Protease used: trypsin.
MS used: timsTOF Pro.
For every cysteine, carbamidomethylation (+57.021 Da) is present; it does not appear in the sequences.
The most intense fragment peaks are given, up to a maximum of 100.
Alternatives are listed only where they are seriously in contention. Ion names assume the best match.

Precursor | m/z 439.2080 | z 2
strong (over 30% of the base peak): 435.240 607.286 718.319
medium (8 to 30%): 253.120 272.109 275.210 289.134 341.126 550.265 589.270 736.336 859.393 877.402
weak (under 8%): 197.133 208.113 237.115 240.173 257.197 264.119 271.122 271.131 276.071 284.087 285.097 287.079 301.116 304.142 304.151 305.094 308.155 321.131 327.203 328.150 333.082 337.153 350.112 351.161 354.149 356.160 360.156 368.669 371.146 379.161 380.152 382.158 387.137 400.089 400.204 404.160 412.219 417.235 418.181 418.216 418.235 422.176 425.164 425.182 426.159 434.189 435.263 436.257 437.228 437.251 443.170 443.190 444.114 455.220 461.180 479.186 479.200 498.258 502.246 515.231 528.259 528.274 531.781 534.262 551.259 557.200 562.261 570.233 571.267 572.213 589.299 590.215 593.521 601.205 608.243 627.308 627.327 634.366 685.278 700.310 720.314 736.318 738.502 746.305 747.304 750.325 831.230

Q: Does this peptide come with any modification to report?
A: Yes, specifically formylation on the N-terminus.

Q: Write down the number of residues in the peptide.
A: 7 amino acid residues.

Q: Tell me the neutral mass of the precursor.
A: In daltons, 876.401, from (m/z − 1.00728) × 2.

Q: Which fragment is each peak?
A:
275.210: y2 +KK
435.240: y3 +C
550.265: y4 +D
607.286: y5 +G
304.151: y5^2+
736.336: y6 +E
368.669: y6^2+
271.131: b2 +[+27.9949]-IE
328.150: b3 +G
443.170: b4 +D
257.197: y2-H2O
418.216: y3-NH3
589.270: y5-H2O
718.319: y6-H2O
360.156: y6-NH3^2+
253.120: b2-H2O
425.164: b4-H2O
289.134: internal-CK
404.160: internal-DCK
461.180: internal-GDCK

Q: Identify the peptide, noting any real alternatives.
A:
1. [+27.9949]-IEGDCKK [0.90]

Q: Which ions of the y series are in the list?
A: y2, y3, y4, y5 and y6.

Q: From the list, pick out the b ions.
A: b2, b3 and b4.